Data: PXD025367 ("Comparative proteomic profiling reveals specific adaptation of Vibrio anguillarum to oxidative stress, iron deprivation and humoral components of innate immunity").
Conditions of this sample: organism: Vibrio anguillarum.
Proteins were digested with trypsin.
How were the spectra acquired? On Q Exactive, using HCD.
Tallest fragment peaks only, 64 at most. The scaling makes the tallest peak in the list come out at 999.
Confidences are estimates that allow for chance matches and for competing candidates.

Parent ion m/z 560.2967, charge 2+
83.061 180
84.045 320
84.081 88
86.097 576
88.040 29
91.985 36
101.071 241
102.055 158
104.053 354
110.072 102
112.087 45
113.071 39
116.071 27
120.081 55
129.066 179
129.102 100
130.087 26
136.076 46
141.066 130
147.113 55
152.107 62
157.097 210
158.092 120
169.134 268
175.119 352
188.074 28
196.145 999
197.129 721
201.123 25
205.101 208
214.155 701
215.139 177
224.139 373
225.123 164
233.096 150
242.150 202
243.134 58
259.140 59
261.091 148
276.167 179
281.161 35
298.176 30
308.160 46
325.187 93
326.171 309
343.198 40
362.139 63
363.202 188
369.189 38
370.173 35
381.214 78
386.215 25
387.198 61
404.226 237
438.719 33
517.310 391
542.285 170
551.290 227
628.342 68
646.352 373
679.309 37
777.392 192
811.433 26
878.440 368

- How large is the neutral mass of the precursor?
  The calculation (m/z − 1.00728) × 2 returns 1118.579 Da.

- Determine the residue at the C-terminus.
  Arginine (R)

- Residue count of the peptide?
  It contains 9 residues.

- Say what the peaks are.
  imm E-H2O at 84.045, imm L/I at 86.097, a1 at 101.071, imm E at 102.055, imm M at 104.053, imm R-NH3 at 112.087, y1-NH3 at 158.092, y1 at 175.119, int LT-H2O at 197.129, int TM-CO at 205.101, a2 at 214.155, int LT at 215.139, b2-H2O at 224.139, b2-NH3 at 225.123, int TM at 233.096, b2 at 242.150, int EI at 243.134, y2-NH3 at 259.140, int ME at 261.091, y2 at 276.167, b3-H2O at 325.187, b3-NH3 at 326.171, b3 at 343.198, int TME at 362.139, y3-H2O at 386.215, y3-NH3 at 387.198, y3 at 404.226, y4 at 517.310, parent-H2O^2 at 551.290, y5-H2O at 628.342, y5 at 646.352, y6 at 777.392, y7 at 878.440

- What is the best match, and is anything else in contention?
  QLTMEIQTR (99%)

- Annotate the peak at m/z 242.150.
  The ion b2 accounts for m/z 242.150: the first 2 residues (QL), charge 1+.

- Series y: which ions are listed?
  y1, y2, y3, y4, y5, y6 and y7.